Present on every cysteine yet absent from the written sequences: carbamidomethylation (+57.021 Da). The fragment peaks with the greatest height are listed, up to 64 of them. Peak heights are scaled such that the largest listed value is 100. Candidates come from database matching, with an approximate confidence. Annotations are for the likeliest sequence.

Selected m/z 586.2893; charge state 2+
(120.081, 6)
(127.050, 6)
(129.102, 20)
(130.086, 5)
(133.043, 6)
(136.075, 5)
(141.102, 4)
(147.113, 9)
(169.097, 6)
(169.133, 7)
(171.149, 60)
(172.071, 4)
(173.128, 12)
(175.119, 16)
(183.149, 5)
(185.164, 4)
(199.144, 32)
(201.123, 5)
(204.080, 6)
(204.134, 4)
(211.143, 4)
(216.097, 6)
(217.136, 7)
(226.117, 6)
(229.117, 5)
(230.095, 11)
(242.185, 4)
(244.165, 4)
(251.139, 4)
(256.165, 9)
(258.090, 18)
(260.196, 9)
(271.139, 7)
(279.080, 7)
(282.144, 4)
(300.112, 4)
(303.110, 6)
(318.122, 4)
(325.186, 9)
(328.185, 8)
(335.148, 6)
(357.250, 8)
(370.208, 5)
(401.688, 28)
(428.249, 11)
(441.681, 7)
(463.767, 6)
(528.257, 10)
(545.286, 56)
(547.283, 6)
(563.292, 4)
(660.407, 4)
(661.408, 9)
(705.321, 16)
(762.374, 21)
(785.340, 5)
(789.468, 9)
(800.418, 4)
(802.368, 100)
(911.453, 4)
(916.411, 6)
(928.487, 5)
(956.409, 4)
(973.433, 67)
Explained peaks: y6 802.37; y8 973.43; a2 171.15; y4 545.29; b2 199.14; y6^2+ 401.69; internal PC 258.09; y5 705.32; y1 175.12; internal PC-CO 230.10; y4-NH3 528.26; b3 256.17; internal VGN 271.14; C(cam) immonium 133.04; y2 335.15; y7 916.41; y6-NH3 785.34; b4 370.21; internal PI-CO 183.15; y2-NH3 318.12; internal PI 211.14; internal GN 172.07; y8-NH3 956.41
Putative peptide: VVGNPCPICR (confident, 99%)
Modifications: only the fixed ones
Calculated monoisotopic mass: 1170.5638 Da
Precursor mass error: +0.2 ppm
Share of listed intensity explained: 63%
From protein: Small ribosomal subunit protein mS40 (MRPS18B, Q9Y676)
Residues: 100-109
Taxon: Homo sapiens
Precursor neutral mass: 1170.564 Da

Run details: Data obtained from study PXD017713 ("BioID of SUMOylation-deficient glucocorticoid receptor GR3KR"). Taxon: Homo sapiens. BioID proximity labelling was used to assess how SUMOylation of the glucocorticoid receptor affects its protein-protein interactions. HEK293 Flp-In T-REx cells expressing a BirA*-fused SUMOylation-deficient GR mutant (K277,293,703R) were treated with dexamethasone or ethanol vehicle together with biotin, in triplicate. The sample: strain: Flp-In 293 T-REx; material: cells; genotype: BirA*-GR3KR SUMOylation-deficient glucocorticoid receptor (K277,293,703R), tetracycline-inducible; treatment: dexamethasone; time: 6 h; extract: Strep-Tactin biotin pull-down. The digestion used trypsin. The peptide ions were fragmented by HCD; the mass spectrometer was LTQ Orbitrap Elite.